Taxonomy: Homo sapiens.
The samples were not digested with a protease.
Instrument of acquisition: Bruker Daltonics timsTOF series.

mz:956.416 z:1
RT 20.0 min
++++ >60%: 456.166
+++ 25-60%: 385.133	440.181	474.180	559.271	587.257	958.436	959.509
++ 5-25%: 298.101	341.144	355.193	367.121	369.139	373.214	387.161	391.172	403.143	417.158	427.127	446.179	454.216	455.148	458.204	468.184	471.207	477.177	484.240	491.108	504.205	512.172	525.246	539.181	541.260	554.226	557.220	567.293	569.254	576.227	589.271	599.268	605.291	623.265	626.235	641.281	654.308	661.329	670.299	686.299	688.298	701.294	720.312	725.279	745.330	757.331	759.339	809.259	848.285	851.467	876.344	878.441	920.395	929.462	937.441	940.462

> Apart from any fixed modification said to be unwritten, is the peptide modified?
No, nothing to report.

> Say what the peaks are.
b4 (403.143) | b5 (474.180) | b6 (587.257) | b7 (688.298) | b4-18 (385.133) | b5-18 (456.166) | b6-18 (569.254) | b7-18 (670.299) | b8-18 (757.331) | a6 (559.271) | internal-SAIT (373.214)

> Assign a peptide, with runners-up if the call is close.
DEASAITSY
Confidence: 0.99

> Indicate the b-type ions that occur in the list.
b4, b5, b6 and b7.

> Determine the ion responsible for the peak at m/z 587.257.
The peak at m/z 587.257 comes from b6, that is, the first 6 residues (DEASAI), charge 1+.